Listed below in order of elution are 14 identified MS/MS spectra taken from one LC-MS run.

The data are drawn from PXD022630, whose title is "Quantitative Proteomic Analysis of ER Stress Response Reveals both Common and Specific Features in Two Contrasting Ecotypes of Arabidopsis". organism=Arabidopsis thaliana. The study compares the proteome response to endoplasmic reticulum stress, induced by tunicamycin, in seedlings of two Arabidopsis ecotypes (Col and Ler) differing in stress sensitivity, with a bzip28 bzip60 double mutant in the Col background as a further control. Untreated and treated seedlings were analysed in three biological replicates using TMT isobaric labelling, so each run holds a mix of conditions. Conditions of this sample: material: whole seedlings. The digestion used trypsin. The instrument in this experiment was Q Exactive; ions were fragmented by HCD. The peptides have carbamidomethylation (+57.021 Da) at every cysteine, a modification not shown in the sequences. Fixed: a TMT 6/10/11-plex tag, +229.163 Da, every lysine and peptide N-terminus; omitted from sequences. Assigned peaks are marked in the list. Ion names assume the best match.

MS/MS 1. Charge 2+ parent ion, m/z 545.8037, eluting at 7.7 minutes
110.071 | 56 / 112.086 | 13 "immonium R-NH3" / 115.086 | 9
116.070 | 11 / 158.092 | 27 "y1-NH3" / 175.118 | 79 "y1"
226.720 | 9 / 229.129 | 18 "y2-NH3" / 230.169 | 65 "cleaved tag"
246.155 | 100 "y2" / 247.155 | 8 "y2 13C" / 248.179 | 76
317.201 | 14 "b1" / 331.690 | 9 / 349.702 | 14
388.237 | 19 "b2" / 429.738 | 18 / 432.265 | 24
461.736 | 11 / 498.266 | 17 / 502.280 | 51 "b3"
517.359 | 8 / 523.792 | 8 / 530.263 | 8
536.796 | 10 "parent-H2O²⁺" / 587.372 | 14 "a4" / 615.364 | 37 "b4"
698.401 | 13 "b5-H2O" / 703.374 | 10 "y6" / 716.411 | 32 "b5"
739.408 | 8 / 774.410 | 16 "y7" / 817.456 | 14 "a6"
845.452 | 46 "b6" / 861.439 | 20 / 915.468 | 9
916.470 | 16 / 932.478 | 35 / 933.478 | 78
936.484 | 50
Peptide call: SANLTEAR
ID confidence: near certain
Other candidates: none in contention
Modified residues: only the fixed ones; Chemical formula: C42[13C]4H80N13[15N]O16; Theoretical neutral mass: 1089.5981 Da; Measured neutral mass: 1089.593 Da

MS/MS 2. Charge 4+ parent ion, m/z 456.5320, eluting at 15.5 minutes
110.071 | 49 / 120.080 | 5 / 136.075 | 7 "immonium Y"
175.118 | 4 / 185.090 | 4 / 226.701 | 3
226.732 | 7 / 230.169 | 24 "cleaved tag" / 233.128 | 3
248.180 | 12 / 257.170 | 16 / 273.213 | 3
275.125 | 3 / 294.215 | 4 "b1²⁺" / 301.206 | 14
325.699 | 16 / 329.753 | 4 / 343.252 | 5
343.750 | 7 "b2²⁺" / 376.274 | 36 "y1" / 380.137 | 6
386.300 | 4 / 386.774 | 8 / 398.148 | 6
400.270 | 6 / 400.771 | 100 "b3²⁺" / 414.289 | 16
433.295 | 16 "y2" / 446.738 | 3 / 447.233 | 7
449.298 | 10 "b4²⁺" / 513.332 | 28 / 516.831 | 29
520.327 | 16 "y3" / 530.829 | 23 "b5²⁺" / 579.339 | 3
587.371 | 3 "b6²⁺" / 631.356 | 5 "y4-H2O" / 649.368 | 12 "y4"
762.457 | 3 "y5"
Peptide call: KVNPYIESGK as its M+1 isotope
ID confidence: near certain
Other candidates: none in contention
Modified residues: only the fixed ones; Chemical formula: C75[13C]12H143N16[15N]3O22; Theoretical neutral mass: 1821.0969 Da; Measured neutral mass: 1822.099 Da (M+1 peak)

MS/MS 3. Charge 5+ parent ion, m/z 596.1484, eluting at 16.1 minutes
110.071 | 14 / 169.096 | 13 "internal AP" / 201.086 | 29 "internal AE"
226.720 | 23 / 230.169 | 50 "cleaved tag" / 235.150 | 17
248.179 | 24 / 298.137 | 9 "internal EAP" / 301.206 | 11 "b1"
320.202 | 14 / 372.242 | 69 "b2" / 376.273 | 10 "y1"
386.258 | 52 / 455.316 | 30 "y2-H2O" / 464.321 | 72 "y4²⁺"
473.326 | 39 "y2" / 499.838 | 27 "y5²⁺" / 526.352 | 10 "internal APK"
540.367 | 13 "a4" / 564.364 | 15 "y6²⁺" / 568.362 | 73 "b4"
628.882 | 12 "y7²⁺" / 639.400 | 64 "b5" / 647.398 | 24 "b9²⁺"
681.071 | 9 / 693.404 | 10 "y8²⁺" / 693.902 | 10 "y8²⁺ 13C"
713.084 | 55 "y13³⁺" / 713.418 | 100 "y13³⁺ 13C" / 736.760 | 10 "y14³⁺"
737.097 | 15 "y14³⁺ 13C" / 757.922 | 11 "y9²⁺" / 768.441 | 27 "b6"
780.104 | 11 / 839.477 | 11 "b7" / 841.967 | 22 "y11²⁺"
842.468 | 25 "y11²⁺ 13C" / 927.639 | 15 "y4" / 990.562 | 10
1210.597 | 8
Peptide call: AAPVAEAPKPAEEEEAPKPK as its M+1 isotope
ID confidence: near certain
Other candidates: none in contention
Modified residues: only the fixed ones; Chemical formula: C123[13C]16H227N27[15N]4O39; Theoretical neutral mass: 2974.7151 Da; Measured neutral mass: 2975.706 Da (M+1 peak)

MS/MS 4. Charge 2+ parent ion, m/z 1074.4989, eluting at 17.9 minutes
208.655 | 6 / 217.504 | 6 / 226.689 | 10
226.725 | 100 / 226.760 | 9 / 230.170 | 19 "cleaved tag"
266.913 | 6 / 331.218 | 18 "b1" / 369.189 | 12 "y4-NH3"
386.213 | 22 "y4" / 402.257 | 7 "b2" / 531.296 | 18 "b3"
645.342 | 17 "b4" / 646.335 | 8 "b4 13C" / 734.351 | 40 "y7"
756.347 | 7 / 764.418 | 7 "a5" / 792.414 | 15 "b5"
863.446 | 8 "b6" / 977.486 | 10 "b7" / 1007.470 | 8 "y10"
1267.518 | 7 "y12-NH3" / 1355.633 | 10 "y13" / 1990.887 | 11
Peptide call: TAENFANYTGDQGYPGGR as its M+1 isotope
ID confidence: near certain
Other candidates: none in contention
Modified residues: only the fixed ones; Chemical formula: C90[13C]4H136N25[15N]O32; Theoretical neutral mass: 2145.9919 Da; Measured neutral mass: 2146.983 Da (M+1 peak)

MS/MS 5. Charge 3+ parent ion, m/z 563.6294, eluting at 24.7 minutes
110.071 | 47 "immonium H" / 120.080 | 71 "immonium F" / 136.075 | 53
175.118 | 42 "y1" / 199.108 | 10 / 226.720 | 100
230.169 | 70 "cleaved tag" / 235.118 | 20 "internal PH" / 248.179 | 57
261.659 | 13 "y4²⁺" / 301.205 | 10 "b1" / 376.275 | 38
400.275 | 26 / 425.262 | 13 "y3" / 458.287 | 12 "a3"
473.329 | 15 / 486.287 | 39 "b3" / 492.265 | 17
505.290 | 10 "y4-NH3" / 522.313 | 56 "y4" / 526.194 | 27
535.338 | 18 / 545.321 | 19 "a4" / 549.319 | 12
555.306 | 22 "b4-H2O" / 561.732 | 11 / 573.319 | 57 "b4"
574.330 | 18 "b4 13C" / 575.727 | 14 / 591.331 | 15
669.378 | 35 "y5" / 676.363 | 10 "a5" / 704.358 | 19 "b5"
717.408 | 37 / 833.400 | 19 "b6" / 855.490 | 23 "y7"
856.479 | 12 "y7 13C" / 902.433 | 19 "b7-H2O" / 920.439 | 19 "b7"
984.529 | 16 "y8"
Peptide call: AGQSMESVFPHLR as its M+1 isotope
ID confidence: near certain
Other candidates: none in contention
Modified residues: only the fixed ones; Chemical formula: C71[13C]4H119N20[15N]O21S; Theoretical neutral mass: 1686.8715 Da; Measured neutral mass: 1687.866 Da (M+1 peak)

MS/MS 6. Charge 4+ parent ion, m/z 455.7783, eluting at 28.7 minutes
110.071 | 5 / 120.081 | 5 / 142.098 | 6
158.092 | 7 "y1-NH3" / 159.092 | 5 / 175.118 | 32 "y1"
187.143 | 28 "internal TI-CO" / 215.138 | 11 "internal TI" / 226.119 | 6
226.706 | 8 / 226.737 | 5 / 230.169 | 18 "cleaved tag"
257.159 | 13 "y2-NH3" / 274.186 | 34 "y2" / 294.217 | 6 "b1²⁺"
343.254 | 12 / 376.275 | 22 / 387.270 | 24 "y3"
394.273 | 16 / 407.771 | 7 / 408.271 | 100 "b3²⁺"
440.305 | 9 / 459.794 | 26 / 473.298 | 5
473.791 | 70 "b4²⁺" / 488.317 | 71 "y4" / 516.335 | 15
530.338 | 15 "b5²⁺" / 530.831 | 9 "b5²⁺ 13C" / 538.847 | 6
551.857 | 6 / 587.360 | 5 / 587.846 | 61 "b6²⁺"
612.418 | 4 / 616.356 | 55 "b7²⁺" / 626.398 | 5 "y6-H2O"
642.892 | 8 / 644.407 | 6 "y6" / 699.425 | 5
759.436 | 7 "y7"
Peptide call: KVEMLDGVTIVR as its M+2 isotope
ID confidence: near certain
Other candidates: none in contention
Modified residues: only the fixed ones; Chemical formula: C75[13C]8H146N18[15N]2O22S; Theoretical neutral mass: 1817.0850 Da; Measured neutral mass: 1819.084 Da (M+2 peak)

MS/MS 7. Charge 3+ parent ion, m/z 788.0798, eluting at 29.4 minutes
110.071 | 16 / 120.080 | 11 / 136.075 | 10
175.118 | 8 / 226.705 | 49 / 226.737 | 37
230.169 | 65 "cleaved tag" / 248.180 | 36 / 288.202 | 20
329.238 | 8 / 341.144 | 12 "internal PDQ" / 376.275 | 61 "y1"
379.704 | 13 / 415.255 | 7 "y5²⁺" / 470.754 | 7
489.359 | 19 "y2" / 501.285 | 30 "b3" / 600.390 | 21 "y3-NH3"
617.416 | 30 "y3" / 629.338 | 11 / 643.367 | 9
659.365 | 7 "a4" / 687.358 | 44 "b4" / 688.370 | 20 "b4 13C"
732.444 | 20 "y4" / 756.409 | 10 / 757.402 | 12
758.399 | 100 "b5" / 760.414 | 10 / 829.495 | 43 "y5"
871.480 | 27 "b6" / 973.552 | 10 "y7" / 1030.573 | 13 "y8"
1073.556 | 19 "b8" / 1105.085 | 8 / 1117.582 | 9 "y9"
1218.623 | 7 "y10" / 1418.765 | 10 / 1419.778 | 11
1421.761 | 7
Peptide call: EAAWAISN[Deamidated]ATSGGSPDQIK
ID confidence: very likely
Other candidates: none in contention
Modified residues: deamidation on N8; Chemical formula: C97[13C]8H166N24[15N]2O35; Theoretical neutral mass: 2361.2218 Da; Measured neutral mass: 2361.218 Da

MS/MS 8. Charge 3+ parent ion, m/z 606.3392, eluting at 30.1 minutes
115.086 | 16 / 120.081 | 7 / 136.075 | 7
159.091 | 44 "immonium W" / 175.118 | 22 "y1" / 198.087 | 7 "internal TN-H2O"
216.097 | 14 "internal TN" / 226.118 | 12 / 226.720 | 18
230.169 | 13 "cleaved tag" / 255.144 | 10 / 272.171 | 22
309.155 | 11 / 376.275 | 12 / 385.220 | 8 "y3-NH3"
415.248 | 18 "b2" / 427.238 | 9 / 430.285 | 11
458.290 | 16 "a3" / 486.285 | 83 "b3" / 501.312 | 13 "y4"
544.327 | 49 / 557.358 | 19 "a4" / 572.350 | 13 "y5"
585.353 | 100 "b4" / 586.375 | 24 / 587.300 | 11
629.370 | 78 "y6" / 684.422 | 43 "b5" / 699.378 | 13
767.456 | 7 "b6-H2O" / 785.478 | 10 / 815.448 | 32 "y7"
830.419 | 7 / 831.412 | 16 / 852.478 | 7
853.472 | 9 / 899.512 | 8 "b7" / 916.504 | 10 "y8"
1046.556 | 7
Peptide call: ANAVVTNTWGAVNLR as its M+2 isotope
ID confidence: near certain
Other candidates: none in contention
Modified residues: only the fixed ones; Chemical formula: C77[13C]4H132N23[15N]O23; Theoretical neutral mass: 1814.0002 Da; Measured neutral mass: 1815.996 Da (M+2 peak)

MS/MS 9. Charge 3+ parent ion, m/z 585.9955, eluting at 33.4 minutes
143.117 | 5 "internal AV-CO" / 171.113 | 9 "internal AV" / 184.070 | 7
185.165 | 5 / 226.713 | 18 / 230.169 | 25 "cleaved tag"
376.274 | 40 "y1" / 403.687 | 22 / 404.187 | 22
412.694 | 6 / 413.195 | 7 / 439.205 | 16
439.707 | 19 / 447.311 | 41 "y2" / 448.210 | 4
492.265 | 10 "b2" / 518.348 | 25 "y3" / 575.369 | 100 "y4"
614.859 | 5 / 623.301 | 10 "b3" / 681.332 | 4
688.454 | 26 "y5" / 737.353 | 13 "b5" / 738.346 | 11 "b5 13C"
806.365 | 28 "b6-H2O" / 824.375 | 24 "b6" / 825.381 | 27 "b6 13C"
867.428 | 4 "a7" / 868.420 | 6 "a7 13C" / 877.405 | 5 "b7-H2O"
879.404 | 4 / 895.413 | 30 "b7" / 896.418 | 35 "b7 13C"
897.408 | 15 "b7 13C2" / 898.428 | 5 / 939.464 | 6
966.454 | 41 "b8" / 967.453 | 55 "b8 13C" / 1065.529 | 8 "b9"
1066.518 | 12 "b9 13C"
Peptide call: FDMGGSAAVLGAAK as its M+3 isotope
ID confidence: near certain
Other candidates: none in contention
Modified residues: only the fixed ones; Chemical formula: C72[13C]8H131N17[15N]2O22S; Theoretical neutral mass: 1751.9646 Da; Measured neutral mass: 1754.965 Da (M+3 peak)

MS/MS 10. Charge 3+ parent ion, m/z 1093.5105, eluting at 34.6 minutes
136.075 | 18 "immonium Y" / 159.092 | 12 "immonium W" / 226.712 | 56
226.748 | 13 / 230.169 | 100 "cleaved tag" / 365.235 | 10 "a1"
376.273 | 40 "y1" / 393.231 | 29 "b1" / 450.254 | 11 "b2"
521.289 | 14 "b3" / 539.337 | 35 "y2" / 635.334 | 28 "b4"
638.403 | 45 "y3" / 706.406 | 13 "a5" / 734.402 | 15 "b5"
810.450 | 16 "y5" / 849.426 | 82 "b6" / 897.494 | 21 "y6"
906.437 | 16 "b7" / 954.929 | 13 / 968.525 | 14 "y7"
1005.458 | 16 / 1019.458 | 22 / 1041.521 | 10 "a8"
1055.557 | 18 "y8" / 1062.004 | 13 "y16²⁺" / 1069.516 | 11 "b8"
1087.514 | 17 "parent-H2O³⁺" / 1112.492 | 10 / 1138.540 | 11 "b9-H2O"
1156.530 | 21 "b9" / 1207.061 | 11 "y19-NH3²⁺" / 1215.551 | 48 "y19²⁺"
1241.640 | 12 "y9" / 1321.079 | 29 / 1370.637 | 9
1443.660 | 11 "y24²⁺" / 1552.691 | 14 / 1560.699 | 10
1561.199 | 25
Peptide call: YGANVDGYSPIYNENEWSASGDVYK with a sodium ion in place of a proton (+21.982 Da) (unlocalised)
ID confidence: very likely
Other candidates: none in contention
Measured neutral mass: 3277.510 Da

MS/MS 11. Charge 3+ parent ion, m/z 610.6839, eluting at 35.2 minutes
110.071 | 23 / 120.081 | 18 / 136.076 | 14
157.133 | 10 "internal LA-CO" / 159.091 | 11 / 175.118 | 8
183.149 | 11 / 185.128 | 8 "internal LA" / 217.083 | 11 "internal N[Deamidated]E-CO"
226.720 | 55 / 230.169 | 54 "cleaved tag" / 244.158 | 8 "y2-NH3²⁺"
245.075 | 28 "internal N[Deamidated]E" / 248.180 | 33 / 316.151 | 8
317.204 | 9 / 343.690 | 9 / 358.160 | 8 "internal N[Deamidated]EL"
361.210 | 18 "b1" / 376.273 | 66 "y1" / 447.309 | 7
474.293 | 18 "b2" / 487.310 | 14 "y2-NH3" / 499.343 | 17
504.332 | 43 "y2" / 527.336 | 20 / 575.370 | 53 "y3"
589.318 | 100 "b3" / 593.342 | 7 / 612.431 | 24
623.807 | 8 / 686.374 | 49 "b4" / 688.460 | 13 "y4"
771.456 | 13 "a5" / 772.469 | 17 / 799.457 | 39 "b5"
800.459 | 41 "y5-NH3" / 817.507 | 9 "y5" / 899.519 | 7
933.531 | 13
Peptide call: MIDPIVN[Deamidated]ELAQK
ID confidence: very likely
Other candidates: none in contention
Modified residues: deamidation on N7; Chemical formula: C76[13C]8H142N16[15N]2O24S; Theoretical neutral mass: 1829.0374 Da; Measured neutral mass: 1829.030 Da

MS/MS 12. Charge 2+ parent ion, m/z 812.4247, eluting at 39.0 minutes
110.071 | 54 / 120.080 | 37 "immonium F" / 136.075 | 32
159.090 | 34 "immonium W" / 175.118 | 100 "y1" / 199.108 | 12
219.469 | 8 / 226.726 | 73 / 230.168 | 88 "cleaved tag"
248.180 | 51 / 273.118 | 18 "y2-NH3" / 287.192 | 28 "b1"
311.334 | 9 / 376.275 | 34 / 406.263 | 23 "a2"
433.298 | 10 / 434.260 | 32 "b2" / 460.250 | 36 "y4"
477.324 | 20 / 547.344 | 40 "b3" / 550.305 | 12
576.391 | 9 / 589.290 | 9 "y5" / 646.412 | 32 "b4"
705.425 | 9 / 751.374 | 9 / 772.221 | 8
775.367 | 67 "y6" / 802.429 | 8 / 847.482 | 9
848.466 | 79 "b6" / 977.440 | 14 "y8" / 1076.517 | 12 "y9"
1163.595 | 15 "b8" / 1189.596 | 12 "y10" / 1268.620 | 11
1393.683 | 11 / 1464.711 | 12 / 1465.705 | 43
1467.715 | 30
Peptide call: GFLVSDWEGLDR as its M+1 isotope
ID confidence: near certain
Other candidates: none in contention
Modified residues: only the fixed ones; Chemical formula: C71[13C]4H112N17[15N]O22; Theoretical neutral mass: 1621.8303 Da; Measured neutral mass: 1622.835 Da (M+1 peak)

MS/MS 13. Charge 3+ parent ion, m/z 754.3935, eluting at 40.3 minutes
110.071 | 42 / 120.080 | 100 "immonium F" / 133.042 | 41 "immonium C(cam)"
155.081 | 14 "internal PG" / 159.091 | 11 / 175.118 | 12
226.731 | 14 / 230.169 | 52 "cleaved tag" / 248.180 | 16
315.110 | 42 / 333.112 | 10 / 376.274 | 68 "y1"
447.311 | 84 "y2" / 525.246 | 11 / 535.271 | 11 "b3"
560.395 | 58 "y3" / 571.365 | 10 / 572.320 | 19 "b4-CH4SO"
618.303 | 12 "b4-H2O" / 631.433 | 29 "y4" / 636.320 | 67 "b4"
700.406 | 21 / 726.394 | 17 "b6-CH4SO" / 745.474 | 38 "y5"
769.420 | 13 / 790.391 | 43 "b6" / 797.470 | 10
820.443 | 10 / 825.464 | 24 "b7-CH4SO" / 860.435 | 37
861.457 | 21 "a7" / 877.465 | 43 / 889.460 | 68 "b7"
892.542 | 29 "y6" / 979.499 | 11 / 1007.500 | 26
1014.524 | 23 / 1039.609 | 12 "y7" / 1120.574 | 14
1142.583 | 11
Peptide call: M[Oxidation]ASTPGVCATFFNALAK as its M+1 isotope
ID confidence: very likely
Other candidates: none in contention
Modified residues: oxidation on M1; Chemical formula: C95[13C]8H164N22[15N]2O28S2; Theoretical neutral mass: 2259.1797 Da; Measured neutral mass: 2260.159 Da (M+1 peak)

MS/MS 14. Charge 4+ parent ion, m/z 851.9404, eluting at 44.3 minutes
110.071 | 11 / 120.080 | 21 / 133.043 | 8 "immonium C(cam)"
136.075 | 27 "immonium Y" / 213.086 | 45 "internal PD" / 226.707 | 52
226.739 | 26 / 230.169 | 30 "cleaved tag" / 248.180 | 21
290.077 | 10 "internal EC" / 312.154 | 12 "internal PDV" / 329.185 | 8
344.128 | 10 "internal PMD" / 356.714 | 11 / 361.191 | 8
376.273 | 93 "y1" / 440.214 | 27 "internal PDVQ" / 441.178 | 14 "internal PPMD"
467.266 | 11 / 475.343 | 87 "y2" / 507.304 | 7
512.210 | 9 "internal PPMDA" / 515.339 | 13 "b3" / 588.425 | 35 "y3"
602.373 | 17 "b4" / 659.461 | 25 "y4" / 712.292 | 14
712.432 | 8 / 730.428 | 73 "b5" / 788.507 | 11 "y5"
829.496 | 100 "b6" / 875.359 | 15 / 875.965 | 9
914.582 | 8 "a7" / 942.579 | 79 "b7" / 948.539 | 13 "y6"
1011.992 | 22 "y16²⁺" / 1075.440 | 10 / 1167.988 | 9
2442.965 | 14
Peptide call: VVSSQVIPDVQPPMDAAEYAECEAIVK as its M+1 isotope
ID confidence: very likely
Other candidates: none in contention
Modified residues: only the fixed ones; Chemical formula: C144[13C]8H245N33[15N]2O48S2; Theoretical neutral mass: 3402.7457 Da; Measured neutral mass: 3403.732 Da (M+1 peak)